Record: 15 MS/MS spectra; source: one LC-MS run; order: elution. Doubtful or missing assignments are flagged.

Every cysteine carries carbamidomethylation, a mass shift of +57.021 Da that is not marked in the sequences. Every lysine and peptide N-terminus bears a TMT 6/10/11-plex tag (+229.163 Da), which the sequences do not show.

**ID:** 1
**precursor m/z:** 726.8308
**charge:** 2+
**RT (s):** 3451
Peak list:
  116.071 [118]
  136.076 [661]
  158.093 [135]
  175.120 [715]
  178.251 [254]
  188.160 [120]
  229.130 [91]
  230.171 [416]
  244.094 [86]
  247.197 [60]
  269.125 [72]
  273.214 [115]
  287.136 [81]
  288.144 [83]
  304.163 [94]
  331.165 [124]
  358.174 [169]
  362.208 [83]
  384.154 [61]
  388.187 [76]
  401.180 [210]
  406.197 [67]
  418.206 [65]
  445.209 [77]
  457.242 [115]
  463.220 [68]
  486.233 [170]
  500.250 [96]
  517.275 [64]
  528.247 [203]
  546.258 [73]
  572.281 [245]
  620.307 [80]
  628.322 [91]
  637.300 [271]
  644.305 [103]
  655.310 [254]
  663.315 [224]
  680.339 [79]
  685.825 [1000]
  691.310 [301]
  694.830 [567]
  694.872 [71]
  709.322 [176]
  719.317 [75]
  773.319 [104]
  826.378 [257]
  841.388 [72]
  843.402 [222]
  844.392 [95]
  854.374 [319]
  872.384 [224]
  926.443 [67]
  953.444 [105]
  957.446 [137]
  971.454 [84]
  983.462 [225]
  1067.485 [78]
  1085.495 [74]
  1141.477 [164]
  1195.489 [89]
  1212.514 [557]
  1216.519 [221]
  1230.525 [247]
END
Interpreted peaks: 175.120 = y1+ +R, 304.163 = y2+ +E, 418.206 = y3+ +N, 517.275 = y4+ +V, 680.339 = y5+ +Y, 843.402 = y6+ +Y, 773.319 = b4+, 158.093 = y1-NH3+, 287.136 = y2-NH3+, 401.180 = y3-NH3+, 500.250 = y4-NH3+, 663.315 = y5-NH3+, 826.378 = y6-NH3+, 362.208 = a1+, 136.076 = imm(Y), 230.171 = intact tag
Peptide: CGM[Dioxidation]YYVNER, probability 90%
Modifications: dioxidation on M3 | Bond coverage: 6 of 8 | Protein match: Small ribosomal subunit protein uS2 (rpsB, B8FRG5)

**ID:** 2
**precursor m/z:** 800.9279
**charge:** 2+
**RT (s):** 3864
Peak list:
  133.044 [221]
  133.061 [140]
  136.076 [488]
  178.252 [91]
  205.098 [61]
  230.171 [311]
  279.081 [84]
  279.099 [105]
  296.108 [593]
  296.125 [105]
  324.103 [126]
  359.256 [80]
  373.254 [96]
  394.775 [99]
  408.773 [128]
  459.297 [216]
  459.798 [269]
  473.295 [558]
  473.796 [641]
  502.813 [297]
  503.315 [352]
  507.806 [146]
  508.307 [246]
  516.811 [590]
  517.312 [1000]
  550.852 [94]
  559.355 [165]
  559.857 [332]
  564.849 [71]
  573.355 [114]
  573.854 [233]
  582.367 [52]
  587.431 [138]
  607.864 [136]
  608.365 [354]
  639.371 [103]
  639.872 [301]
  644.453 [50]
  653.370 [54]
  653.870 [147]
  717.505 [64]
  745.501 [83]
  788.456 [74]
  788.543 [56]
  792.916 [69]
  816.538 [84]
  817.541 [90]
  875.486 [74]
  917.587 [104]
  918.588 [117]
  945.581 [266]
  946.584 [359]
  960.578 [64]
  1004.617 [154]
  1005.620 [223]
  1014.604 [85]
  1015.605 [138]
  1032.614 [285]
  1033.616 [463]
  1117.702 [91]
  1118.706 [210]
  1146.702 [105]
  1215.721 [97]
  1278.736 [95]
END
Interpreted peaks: 133.061 = y1+ +N, 296.125 = y2+ +Y, 587.431 = b1+ +K, 644.453 = b2+ +G, 745.501 = b3+ +T, 816.538 = b4+ +A, 945.581 = b5+ +E, 473.295 = b5++, 1032.614 = b6+ +S, 516.811 = b6++, 573.355 = b7++ +I, 653.370 = b8++ +C, 279.099 = y2-NH3+, 1014.604 = b6-H2O+, 507.806 = b6-H2O++, 717.505 = a3+, 788.543 = a4+, 917.587 = a5+, 1004.617 = a6+, 133.044 = imm(C(cam)), 136.076 = imm(Y), 230.171 = intact tag, 473.796 = b5++ M+1, 918.588 = a5+ M+1
Peptide: KGTAESICYN, probability 99%
Modifications: only the fixed ones | Bond coverage: 9 of 9 | Protein match: Small ribosomal subunit protein uS7 (rpsG, B8G1W2)

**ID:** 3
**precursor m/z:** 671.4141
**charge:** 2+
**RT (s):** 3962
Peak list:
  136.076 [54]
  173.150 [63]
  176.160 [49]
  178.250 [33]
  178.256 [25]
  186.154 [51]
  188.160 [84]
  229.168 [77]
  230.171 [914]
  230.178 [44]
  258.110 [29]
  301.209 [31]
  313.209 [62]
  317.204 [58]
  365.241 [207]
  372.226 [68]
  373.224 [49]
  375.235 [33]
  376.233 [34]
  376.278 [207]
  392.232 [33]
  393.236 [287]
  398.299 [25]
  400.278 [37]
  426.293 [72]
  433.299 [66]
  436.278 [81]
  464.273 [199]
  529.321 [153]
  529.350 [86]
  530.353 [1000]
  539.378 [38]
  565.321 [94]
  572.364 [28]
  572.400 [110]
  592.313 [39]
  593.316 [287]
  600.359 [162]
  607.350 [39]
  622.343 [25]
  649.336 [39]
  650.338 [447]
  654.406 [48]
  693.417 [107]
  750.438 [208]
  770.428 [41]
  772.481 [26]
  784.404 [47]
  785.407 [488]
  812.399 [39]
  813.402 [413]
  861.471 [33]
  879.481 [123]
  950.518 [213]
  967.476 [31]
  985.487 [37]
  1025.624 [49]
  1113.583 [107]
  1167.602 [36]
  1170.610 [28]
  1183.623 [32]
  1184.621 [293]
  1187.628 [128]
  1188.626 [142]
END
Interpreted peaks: 376.278 = y1+ +K, 572.400 = y3+ +PV, 772.481 = y5+ +AE, 436.278 = y6++ +V, 1025.624 = y8+ +PG, 317.204 = b1+ +S, 770.428 = b6+, 230.171 = intact tag
Peptide: SPGVAEPVK, probability 50%

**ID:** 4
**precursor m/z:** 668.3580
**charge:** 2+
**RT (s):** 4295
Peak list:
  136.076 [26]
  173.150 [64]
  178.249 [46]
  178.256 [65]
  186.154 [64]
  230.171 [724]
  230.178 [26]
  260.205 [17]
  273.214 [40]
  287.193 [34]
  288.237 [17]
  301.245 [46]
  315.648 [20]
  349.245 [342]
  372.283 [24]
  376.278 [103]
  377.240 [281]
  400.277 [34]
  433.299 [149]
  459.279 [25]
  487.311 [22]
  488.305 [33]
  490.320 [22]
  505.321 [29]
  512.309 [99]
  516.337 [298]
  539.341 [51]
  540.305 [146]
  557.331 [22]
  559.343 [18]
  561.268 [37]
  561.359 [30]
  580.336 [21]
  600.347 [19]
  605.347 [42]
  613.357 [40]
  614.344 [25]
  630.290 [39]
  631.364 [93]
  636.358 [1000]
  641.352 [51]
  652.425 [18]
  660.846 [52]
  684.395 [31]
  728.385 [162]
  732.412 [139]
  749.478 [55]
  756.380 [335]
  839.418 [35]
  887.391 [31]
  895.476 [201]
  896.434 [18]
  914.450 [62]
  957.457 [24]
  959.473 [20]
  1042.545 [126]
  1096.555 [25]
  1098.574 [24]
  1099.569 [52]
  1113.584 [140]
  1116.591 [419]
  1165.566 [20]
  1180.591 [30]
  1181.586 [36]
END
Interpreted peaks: 376.278 = y1+ +K, 433.299 = y2+ +G, 580.336 = y3+ +M[Oxidation], 959.473 = y6+ +YTD, 377.240 = b1+ +F, 540.305 = b2+ +Y, 641.352 = b3+ +T, 756.380 = b4+ +D, 516.337 = y3-CH4SO+, 631.364 = y4-CH4SO+, 732.412 = y5-CH4SO+, 895.476 = y6-CH4SO+, 839.418 = b5-CH4SO+, 896.434 = b6-CH4SO+, 349.245 = a1+, 512.309 = a2+, 613.357 = a3+, 728.385 = a4+, 636.358 = precursor-CH4SO++, 136.076 = imm(Y), 230.171 = intact tag
Peptide: FYTDM[Oxidation]GK, probability 99%
Modifications: oxidation on M5 | Bond coverage: 6 of 6 | Protein match: Glycolate oxidase iron-sulfur subunit (Dhaf_4517, B8FWM0)

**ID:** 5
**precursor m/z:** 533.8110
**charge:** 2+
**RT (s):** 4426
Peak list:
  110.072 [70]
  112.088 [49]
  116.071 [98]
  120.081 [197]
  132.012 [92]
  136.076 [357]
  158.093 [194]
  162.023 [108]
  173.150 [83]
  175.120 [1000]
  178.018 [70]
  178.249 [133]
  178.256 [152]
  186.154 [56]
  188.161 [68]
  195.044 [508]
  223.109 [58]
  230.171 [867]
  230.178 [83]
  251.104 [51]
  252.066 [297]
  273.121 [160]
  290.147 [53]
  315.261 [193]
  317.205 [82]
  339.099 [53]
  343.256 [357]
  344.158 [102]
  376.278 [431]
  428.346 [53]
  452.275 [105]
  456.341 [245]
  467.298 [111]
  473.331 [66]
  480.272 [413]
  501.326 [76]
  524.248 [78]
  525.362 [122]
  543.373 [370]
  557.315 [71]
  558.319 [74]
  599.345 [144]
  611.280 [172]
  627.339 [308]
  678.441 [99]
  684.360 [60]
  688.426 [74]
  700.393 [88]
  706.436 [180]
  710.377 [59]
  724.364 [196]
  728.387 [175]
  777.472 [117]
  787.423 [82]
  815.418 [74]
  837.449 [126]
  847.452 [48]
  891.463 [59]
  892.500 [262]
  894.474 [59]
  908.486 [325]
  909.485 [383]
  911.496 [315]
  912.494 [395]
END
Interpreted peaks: 175.120 = y1+ +R, 290.147 = y2+ +D, 524.248 = y4+ +YA, 611.280 = y5+ +S, 724.364 = y6+ +I, 343.256 = b1+ +L, 456.341 = b2+ +I, 543.373 = b3+ +S, 706.436 = b4+ +Y, 777.472 = b5+ +A, 892.500 = b6+ +D, 158.093 = y1-NH3+, 273.121 = y2-NH3+, 344.158 = y3-NH3+, 525.362 = b3-H2O+, 688.426 = b4-H2O+, 315.261 = a1+, 428.346 = a2+, 678.441 = a4+, 112.088 = imm(R-NH3), 136.076 = imm(Y), 230.171 = intact tag
Peptide: LISYADR, probability 99%
Modifications: only the fixed ones | Bond coverage: 6 of 6 | Protein match: Peptidoglycan-binding LysM (Dhaf_2273, B8FSU3)

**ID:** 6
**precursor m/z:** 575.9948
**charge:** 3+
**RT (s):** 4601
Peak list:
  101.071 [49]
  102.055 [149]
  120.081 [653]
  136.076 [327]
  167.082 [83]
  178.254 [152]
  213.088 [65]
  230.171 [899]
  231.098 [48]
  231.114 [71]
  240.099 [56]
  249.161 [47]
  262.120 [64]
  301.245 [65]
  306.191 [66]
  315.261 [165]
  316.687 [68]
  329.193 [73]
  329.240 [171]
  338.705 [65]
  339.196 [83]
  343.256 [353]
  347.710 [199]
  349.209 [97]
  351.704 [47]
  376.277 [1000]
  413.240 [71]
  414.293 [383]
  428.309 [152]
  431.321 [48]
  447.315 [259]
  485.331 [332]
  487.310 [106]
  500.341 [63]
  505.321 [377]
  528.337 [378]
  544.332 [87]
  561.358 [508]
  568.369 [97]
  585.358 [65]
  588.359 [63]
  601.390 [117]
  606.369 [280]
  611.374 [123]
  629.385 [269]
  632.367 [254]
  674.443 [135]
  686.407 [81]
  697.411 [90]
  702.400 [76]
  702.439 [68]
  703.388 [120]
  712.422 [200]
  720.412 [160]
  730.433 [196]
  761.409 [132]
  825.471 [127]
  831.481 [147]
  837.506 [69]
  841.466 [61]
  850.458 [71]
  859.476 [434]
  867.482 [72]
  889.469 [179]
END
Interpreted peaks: 376.277 = y1+ +K, 447.315 = y2+ +A, 561.358 = y3+ +N, 674.443 = y4+ +I, 837.506 = y5+ +Y, 329.240 = b1+ +V, 428.309 = b2+ +V, 485.331 = b3+ +G, 632.367 = b4+ +M[Oxidation], 761.409 = b5+ +E, 889.469 = b6+ +Q, 544.332 = y3-NH3+, 568.369 = b4-CH4SO+, 697.411 = b5-CH4SO+, 825.471 = b6-CH4SO+, 301.245 = a1+, 101.071 = imm(Q), 102.055 = imm(E), 136.076 = imm(Y), 230.171 = intact tag
Peptide: VVGM[Oxidation]EQYINAK, probability 99%
Modifications: oxidation on M4 | Bond coverage: 10 of 10 | Protein match: ABC transporter related (Dhaf_2298, B8FT95)

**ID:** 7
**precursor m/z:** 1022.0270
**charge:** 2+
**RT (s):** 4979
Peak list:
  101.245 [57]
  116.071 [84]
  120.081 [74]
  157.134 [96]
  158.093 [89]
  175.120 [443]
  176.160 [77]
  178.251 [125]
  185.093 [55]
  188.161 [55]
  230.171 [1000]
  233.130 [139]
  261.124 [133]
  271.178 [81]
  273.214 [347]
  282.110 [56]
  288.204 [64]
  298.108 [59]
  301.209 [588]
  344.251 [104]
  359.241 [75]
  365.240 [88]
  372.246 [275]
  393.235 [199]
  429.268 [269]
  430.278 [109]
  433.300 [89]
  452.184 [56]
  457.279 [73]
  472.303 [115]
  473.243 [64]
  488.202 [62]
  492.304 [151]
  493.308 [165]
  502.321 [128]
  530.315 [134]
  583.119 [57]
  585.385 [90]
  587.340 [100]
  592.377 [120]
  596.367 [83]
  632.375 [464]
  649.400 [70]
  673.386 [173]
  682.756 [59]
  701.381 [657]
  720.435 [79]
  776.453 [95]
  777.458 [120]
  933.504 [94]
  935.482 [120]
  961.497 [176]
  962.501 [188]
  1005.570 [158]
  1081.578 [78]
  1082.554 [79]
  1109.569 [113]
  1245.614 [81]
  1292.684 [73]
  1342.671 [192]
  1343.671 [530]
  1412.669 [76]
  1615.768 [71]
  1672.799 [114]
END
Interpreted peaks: 175.120 = y1+ +R, 288.204 = y2+ +L, 359.241 = y3+ +A, 430.278 = y4+ +A, 632.375 = y6+ +TT, 935.482 = y9+ +STD, 1082.554 = y10+ +F, 1245.614 = y11+ +Y, 1342.671 = y12+ +P, 301.209 = b1+ +A, 372.246 = b2+ +A, 429.268 = b3+ +G, 530.315 = b4+ +T, 587.340 = b5+ +G, 701.381 = b6+ +N, 961.497 = b8+ +PY, 158.093 = y1-NH3+, 271.178 = y2-NH3+, 273.214 = a1+, 344.251 = a2+, 502.321 = a4+, 673.386 = a6+, 933.504 = a8+, 233.130 = internal-PY-CO, 261.124 = internal-PY, 120.081 = imm(F), 230.171 = intact tag, 962.501 = b8+ M+1
Peptide: AAGTGNPYFSTDTTAALR, probability 99%
Modifications: only the fixed ones | Bond coverage: 14 of 17 | Protein match: Uridylate kinase (pyrH, Q24UF9)

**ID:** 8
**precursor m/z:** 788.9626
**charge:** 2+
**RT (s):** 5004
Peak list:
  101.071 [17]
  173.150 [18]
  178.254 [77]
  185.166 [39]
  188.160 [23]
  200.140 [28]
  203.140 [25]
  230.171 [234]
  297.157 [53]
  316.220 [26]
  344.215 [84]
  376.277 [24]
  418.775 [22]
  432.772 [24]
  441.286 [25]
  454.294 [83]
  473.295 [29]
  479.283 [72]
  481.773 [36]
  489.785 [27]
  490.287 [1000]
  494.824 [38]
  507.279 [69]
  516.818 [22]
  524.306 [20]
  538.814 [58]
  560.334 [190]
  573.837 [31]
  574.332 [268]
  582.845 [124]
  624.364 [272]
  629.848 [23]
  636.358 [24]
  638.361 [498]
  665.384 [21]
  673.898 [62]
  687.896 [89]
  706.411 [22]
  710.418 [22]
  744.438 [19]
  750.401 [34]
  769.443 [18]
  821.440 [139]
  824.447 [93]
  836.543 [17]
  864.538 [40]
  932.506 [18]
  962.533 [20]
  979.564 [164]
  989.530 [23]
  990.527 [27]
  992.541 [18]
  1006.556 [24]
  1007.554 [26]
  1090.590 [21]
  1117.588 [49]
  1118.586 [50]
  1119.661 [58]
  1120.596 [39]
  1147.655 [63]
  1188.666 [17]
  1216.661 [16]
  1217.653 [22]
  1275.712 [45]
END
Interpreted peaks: 203.140 = y2+ +LA, 344.215 = b1+ +N, 507.279 = b2+ +Y, 864.538 = b3+ +K, 979.564 = b4+ +D, 538.814 = b5++ +P, 1147.655 = b6+ +A, 574.332 = b6++, 1275.712 = b7+ +Q, 638.361 = b7++, 687.896 = b8++ +V, 744.438 = b9++ +L, 962.533 = b4-NH3+, 629.848 = b7-NH3++, 316.220 = a1+, 479.283 = a2+, 836.543 = a3+, 1119.661 = a6+, 297.157 = internal-PAQ, 636.358 = internal-YKD, 101.071 = imm(Q), 230.171 = intact tag
Peptide: NYKDPAQVLA, probability 99%
Modifications: only the fixed ones | Bond coverage: 9 of 9 | Protein match: Uncharacterized protein (Dhaf_3720, B8FRH6)

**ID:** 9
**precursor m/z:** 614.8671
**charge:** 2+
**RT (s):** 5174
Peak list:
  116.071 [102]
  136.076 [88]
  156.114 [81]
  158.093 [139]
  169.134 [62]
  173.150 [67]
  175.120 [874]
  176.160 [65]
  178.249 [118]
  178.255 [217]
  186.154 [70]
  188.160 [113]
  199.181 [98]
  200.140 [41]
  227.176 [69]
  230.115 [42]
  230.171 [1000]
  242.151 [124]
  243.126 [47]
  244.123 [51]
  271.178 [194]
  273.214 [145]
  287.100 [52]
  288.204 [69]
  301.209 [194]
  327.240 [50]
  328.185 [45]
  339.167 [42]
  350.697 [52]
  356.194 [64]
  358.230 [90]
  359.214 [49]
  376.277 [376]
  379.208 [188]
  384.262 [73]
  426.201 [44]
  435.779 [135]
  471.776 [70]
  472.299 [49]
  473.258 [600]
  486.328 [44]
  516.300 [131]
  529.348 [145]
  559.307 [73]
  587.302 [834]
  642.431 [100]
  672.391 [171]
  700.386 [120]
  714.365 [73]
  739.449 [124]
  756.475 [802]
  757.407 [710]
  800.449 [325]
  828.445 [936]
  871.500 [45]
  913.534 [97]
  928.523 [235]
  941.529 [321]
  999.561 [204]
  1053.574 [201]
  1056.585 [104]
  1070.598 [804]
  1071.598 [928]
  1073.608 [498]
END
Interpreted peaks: 175.120 = y1+ +R, 288.204 = y2+ +L, 529.348 = y5+ +GAL, 642.431 = y6+ +I, 756.475 = y7+ +N, 871.500 = y8+ +D, 928.523 = y9+ +G, 301.209 = b1+ +A, 358.230 = b2+ +G, 473.258 = b3+ +D, 587.302 = b4+ +N, 700.386 = b5+ +I, 757.407 = b6+ +G, 828.445 = b7+ +A, 941.529 = b8+ +L, 158.093 = y1-NH3+, 271.178 = y2-NH3+, 384.262 = y3-NH3+, 739.449 = y7-NH3+, 273.214 = a1+, 559.307 = a4+, 672.391 = a5+, 800.449 = a7+, 913.534 = a8+, 199.181 = internal-LL-CO, 227.176 = internal-LL, 242.151 = internal-IGA, 287.100 = internal-GDN, 356.194 = internal-NIGA, 230.171 = intact tag
Peptide: AGDNIGALLR, probability 99%
Modifications: only the fixed ones | Bond coverage: 9 of 9 | Protein match: Elongation factor Tu (tuf, B8G1W4)

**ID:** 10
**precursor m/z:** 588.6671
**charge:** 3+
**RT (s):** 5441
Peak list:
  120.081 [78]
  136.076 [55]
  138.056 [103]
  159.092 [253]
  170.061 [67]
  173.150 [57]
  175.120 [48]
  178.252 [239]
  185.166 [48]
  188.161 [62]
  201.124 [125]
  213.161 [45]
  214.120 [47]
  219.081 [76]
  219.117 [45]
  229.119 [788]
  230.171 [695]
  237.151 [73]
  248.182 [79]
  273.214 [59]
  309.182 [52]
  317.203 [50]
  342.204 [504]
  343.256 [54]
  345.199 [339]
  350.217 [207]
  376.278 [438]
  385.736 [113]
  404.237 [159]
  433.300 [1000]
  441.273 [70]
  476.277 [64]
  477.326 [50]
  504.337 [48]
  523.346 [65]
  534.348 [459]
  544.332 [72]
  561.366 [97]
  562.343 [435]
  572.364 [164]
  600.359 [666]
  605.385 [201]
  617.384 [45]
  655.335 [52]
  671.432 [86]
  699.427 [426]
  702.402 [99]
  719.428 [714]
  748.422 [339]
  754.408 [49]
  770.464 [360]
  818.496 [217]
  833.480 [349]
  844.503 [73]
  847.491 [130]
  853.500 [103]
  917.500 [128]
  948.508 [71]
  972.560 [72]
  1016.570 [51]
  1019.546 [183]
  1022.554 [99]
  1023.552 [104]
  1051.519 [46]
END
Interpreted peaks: 376.278 = y1+ +K, 433.300 = y2+ +G, 562.343 = y3+ +E, 748.422 = y4+ +W, 847.491 = y5+ +V, 317.203 = b1+ +S, 404.237 = b2+ +S, 600.359 = b4+ +PV, 699.427 = b5+ +V, 770.464 = b6+ +A, 917.500 = b7+ +M[Oxidation], 1016.570 = b8+ +V, 544.332 = y3-H2O+, 853.500 = b7-CH4SO+, 572.364 = a4+, 671.432 = a5+, 159.092 = imm(W), 230.171 = intact tag
Peptide: SSPVVAM[Oxidation]VWEGK, probability 99%
Modifications: oxidation on M7 | Bond coverage: 10 of 11 | Protein match: Nucleoside diphosphate kinase (ndk, B8FZD1)

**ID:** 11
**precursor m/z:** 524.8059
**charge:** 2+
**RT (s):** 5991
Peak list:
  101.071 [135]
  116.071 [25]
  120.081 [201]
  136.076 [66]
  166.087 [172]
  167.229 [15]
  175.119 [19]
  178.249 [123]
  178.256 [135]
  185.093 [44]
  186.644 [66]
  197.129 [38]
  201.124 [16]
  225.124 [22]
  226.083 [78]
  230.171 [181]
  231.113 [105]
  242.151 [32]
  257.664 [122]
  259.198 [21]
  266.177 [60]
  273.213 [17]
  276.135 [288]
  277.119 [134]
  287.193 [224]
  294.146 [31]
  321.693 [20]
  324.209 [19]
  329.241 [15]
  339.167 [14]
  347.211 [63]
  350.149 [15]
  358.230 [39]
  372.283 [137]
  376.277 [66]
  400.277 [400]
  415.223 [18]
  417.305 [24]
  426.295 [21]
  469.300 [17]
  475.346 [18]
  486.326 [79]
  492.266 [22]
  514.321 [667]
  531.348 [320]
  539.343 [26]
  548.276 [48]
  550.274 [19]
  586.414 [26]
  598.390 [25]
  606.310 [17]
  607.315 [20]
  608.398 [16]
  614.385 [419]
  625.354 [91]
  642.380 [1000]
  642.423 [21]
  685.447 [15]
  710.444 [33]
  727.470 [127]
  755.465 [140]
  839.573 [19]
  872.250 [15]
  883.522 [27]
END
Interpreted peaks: 166.087 = y1+ +F, 294.146 = y2+ +Q, 287.193 = b1+ +G, 400.277 = b2+ +L, 514.321 = b3+ +N, 642.380 = b4+ +Q, 755.465 = b5+ +L, 883.522 = b6+ +Q, 276.135 = y2-H2O+, 277.119 = y2-NH3+, 625.354 = b4-NH3+, 259.198 = a1+, 372.283 = a2+, 486.326 = a3+, 614.385 = a4+, 727.470 = a5+, 242.151 = internal-QL, 101.071 = imm(Q), 120.081 = imm(F), 230.171 = intact tag
Peptide: GLNQLQF, probability 99%
Modifications: only the fixed ones | Bond coverage: 6 of 6 | Protein match: Phosphoesterase RecJ domain protein (Dhaf_3674, B8FR04)

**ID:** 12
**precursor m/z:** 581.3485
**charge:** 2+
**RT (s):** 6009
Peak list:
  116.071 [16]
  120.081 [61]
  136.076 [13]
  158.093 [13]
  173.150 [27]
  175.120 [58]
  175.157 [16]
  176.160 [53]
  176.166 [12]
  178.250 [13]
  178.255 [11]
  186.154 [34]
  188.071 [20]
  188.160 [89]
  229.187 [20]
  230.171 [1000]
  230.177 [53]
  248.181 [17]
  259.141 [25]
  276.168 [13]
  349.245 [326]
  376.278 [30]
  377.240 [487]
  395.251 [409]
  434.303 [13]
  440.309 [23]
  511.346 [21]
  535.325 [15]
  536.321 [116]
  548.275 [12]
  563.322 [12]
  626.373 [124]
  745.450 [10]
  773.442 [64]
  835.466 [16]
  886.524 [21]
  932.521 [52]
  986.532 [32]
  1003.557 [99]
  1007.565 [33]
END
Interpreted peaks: 175.120 = y1+ +R, 276.168 = y2+ +T, 536.321 = y4+ +FL, 835.466 = y7+ +IAD, 440.309 = b2+ +PI, 511.346 = b3+ +A, 626.373 = b4+ +D, 773.442 = b5+ +F, 886.524 = b6+ +L, 158.093 = y1-NH3+, 259.141 = y2-NH3+, 745.450 = a5+, 120.081 = imm(F), 230.171 = intact tag
Peptide: PIADFLTR, probability 99%
Modifications: only the fixed ones | Bond coverage: 7 of 7 | Protein match: Small ribosomal subunit protein uS8 (rpsH, B8G1Y0)

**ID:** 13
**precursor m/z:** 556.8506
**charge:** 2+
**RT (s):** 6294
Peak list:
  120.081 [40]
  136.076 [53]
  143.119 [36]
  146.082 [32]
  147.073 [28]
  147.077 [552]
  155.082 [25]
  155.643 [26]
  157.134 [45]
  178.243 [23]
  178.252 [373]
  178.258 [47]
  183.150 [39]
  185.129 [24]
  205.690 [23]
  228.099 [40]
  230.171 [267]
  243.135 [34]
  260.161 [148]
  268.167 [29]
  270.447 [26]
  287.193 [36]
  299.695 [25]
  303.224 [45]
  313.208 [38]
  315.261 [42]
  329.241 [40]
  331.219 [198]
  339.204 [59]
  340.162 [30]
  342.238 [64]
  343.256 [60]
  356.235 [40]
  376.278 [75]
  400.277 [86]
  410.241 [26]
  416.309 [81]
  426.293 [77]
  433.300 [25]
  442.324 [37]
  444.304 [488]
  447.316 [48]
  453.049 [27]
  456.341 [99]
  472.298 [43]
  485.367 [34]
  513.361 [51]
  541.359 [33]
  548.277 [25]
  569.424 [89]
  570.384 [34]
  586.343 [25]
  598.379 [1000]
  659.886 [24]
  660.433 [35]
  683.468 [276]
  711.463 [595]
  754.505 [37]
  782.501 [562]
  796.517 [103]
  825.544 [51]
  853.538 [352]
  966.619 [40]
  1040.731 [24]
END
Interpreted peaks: 147.077 = y1+ +Q, 260.161 = y2+ +L, 331.219 = b1+ +T, 444.304 = b2+ +L, 541.359 = b3+ +P, 598.379 = b4+ +G, 711.463 = b5+ +I, 782.501 = b6+ +A, 853.538 = b7+ +A, 966.619 = b8+ +L, 243.135 = y2-NH3+, 426.293 = b2-H2O+, 303.224 = a1+, 416.309 = a2+, 513.361 = a3+, 570.384 = a4+, 683.468 = a5+, 754.505 = a6+, 825.544 = a7+, 155.082 = internal-PG, 157.134 = internal-IA-CO, 185.129 = internal-IA, 268.167 = internal-LPG, 339.204 = internal-PGIA, 410.241 = internal-PGIAA, 230.171 = intact tag
Peptide: TLPGIAALQ, probability 99%
Modifications: only the fixed ones | Bond coverage: 8 of 8 | Protein match: Phosphoglycerate kinase (pgk, B8FXW2)

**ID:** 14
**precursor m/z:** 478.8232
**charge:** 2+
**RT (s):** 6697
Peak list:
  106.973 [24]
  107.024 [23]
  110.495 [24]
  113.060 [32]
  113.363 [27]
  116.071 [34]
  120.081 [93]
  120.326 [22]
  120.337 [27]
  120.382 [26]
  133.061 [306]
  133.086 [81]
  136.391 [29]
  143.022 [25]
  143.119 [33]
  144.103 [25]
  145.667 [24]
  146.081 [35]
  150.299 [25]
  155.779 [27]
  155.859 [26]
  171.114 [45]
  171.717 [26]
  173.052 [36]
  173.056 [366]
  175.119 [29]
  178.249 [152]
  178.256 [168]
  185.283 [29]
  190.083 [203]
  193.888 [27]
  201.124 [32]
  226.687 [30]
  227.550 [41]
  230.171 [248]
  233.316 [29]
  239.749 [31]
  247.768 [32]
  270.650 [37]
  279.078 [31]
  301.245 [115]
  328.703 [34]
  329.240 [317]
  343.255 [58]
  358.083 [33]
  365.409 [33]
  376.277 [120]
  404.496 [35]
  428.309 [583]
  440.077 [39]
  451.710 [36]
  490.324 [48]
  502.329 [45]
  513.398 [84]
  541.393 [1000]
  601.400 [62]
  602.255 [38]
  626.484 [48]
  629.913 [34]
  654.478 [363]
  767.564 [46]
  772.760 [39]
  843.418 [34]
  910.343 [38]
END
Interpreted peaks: 133.061 = y1+ +N, 190.083 = y2+ +G, 329.240 = b1+ +V, 428.309 = b2+ +V, 541.393 = b3+ +L, 654.478 = b4+ +I, 767.564 = b5+ +L, 173.056 = y2-NH3+, 301.245 = a1+, 513.398 = a3+, 626.484 = a4+, 143.119 = internal-LG-CO, 171.114 = internal-LG, 230.171 = intact tag
Peptide: VVLILGN, probability 95%
Modifications: only the fixed ones | Bond coverage: 6 of 6 | Protein match: Pentapeptide repeat protein (Dhaf_4656, B8FXQ2)

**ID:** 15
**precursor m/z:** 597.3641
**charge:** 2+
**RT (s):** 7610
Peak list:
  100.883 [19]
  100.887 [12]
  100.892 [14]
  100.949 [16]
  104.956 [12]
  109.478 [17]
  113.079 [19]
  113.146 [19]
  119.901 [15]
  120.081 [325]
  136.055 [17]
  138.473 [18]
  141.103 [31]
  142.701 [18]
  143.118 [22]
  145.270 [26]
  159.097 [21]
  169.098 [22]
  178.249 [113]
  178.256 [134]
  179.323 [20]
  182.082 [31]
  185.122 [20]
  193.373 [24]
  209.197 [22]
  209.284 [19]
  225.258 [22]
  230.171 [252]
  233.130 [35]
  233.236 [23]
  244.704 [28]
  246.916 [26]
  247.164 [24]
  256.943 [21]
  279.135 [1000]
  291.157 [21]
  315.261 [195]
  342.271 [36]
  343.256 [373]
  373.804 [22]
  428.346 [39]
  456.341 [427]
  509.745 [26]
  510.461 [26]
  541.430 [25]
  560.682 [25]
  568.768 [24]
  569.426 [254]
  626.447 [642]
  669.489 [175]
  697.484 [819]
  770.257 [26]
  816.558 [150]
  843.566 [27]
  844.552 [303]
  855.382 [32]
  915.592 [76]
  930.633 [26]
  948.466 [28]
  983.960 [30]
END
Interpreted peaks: 182.082 = y1+ +Y, 279.135 = y2+ +P, 343.256 = b1+ +I, 456.341 = b2+ +L, 569.426 = b3+ +L, 626.447 = b4+ +G, 697.484 = b5+ +A, 844.552 = b6+ +F, 915.592 = b7+ +A, 315.261 = a1+, 428.346 = a2+, 541.430 = a3+, 669.489 = a5+, 816.558 = a6+, 141.103 = internal-AP-CO, 169.098 = internal-AP, 120.081 = imm(F), 230.171 = intact tag
Peptide: ILLGAFAPY, probability 99%
Modifications: only the fixed ones | Bond coverage: 8 of 8 | Protein match: Swt1-like HEPN domain-containing protein (Dhaf_0639, B8FV58)

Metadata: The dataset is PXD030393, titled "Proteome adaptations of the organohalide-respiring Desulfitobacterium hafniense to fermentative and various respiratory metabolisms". Derived from Desulfitobacterium hafniense DCB-2. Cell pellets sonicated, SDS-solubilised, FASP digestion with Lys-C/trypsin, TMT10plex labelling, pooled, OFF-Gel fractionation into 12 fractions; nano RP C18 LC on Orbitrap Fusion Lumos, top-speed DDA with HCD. Recorded for this sample: strain: DCB-2; material: cells; extract: OFF-Gel peptide fraction; fraction: 06. For digestion, trypsin was used. Acquired on Orbitrap Fusion Lumos with HCD.